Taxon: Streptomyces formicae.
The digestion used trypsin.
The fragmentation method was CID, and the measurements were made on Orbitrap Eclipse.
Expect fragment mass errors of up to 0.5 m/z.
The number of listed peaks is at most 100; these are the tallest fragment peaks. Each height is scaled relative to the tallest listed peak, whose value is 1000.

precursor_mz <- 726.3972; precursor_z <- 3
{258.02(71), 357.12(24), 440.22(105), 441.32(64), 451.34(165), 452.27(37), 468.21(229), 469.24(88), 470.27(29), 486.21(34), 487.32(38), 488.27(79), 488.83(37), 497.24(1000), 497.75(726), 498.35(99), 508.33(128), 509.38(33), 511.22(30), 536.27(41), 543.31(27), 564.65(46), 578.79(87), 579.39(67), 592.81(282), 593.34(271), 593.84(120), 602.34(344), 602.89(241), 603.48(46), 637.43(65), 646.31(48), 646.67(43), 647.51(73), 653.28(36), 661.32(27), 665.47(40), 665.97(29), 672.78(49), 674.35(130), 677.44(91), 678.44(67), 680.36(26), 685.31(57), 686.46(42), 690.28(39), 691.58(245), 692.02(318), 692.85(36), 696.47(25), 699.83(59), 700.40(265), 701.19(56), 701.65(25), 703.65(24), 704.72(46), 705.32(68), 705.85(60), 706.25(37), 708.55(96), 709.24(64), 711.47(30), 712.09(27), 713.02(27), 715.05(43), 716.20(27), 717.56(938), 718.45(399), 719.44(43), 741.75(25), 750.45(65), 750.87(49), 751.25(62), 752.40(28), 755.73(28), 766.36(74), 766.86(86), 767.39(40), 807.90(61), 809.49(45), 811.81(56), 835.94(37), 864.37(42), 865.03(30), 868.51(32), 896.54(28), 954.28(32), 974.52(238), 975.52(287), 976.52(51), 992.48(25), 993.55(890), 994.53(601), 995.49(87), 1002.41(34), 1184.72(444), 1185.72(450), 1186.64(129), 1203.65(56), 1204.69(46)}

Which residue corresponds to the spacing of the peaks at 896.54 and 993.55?
The peaks are 97.01 apart, matching proline (P) with residue mass 97.05.

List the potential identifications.
[TMTpro]-DLLAPC[Carbamidomethyl]PIPSGDEGK[TMTpro]
Certainty: 99%
Other contenders: nothing close

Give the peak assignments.
y1	451.34
y1 M+1	452.27
y7²⁺	497.24
y2	508.33
y2 M+1	509.38
b8²⁺	592.81
y9²⁺	602.34
y3	637.43
b4-NH3	700.40
b4	717.56
b4 M+1	718.45
y12²⁺	766.86
y5	809.49
y6	896.54
b6	974.52
y7-H2O	975.52
y7	993.55
y7 M+1	994.53
b8	1184.72
y9	1203.65
y9 M+1	1204.69

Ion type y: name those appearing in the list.
y1, y2, y3, y5, y6, y7, y9 and y12.

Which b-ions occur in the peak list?
b4, b6 and b8.

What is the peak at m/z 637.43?
The peak at m/z 637.43 belongs to y3, i.e. the last 3 residues (EGK), charge 1+.